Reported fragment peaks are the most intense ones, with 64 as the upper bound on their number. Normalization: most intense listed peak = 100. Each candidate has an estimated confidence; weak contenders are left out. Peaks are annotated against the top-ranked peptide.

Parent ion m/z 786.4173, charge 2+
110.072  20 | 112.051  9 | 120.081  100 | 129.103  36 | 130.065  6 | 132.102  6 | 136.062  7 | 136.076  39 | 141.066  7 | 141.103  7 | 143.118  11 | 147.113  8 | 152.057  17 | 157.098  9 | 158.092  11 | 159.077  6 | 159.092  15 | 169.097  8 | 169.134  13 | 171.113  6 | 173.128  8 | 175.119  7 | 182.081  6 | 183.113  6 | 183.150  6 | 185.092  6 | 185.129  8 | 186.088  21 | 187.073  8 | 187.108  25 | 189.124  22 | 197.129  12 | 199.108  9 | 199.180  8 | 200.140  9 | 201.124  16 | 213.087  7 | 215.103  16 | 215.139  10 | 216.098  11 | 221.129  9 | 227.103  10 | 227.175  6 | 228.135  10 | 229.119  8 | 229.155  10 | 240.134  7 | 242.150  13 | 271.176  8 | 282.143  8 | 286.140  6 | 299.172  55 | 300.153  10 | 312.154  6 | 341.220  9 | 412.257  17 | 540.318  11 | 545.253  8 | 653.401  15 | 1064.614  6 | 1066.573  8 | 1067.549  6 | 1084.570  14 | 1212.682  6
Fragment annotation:
189.124	y2 +VA
186.088	b2 +NA
299.172	b3 +L
412.257	b4 +L
540.318	b5 +Q
653.401	b6 +L
1084.570	b10
171.113	y2-H2O
286.140	y3-H2O
282.143	b3-NH3
1066.573	b10-H2O
1067.549	b10-NH3
158.092	a2
271.176	a3
Likeliest peptide: NALLQLTDSQIADVA [0.99]
PTMs: none; Calculated mass: 1570.8203 Da; Precursor error: -0.1 ppm; Matched intensity: 25%; Bond coverage: 7 of 14; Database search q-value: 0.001; Protein match: U5 small nuclear ribonucleoprotein 200 kDa helicase (Snrnp200, Q6P4T2); Organism: Mus musculus; Precursor neutral mass: 1570.820 Da; Termini: one end was not made by the enzyme

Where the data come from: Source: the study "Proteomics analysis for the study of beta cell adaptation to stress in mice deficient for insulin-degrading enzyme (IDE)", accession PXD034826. The analysed material came from Mus musculus. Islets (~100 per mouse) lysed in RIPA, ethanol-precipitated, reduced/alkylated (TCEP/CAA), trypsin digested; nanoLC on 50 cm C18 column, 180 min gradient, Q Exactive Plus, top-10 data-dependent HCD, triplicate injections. Sample details: strain: NOD; material: pancreatic islets. Digest: trypsin. The software merged each recognised isotope cluster into one peak at charge 1.